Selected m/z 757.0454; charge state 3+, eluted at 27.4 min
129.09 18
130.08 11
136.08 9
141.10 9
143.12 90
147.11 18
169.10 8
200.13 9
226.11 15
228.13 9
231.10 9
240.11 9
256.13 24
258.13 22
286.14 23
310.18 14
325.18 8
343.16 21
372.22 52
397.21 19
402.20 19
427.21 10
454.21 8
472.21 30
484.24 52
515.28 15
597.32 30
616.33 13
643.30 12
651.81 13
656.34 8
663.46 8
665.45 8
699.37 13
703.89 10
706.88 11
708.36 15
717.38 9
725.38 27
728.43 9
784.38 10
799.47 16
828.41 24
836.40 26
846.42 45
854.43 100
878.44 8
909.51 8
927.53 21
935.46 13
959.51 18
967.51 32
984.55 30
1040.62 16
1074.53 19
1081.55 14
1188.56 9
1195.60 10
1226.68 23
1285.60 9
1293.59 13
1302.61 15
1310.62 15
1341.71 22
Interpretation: SK(cam)ELTTEIDNNIEQISSYK
Probability: 0.35
Also possible: (cam)-SKELTTEIDNNIEQISSYK - 0.25; SKE(cam)LTTEIDNNIEQISSYK - 0.10
Observed mass: 2268.114 Da
Fragment matches under the best match:
129.09 18 unknown
130.08 11 unknown
136.08 9 imm(Y)
141.10 9 unknown
143.12 90 unknown
147.11 18 unknown
169.10 8 unknown
200.13 9 unknown
226.11 15 unknown
228.13 9 unknown
231.10 9 unknown
240.11 9 unknown
256.13 24 unknown
258.13 22 unknown
286.14 23 unknown
310.18 14 y2
325.18 8 unknown
343.16 21 int. IDN
372.22 52 unknown
397.21 19 y3
402.20 19 b3
427.21 10 unknown
454.21 8 unknown
472.21 30 int. EIDN
484.24 52 y4
515.28 15 b4
597.32 30 y5
616.33 13 b5
643.30 12 b11-NH3^2
651.81 13 b11^2
656.34 8 unknown
663.46 8 unknown
665.45 8 unknown
699.37 13 b6-H2O
703.89 10 unknown
706.88 11 unknown
708.36 15 b12^2
717.38 9 b6
725.38 27 y6
728.43 9 unknown
784.38 10 unknown
799.47 16 unknown
828.41 24 b7-H2O
836.40 26 unknown
846.42 45 b7
854.43 100 y7
878.44 8 unknown
909.51 8 unknown
927.53 21 unknown
935.46 13 unknown
959.51 18 b8
967.51 32 y8
984.55 30 unknown
1040.62 16 unknown
1074.53 19 b9
1081.55 14 y9
1188.56 9 unknown
1195.60 10 y10
1226.68 23 unknown
1285.60 9 b11-NH3
1293.59 13 y11-NH3
1302.61 15 b11
1310.62 15 y11
1341.71 22 unknown

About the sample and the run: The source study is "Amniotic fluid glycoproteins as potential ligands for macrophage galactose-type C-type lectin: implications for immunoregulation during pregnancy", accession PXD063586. organism=Homo sapiens. Conditions of this sample: material: amniotic fluid. The proteins underwent trypsin digestion. The measurements were made on Orbitrap Exploris 480.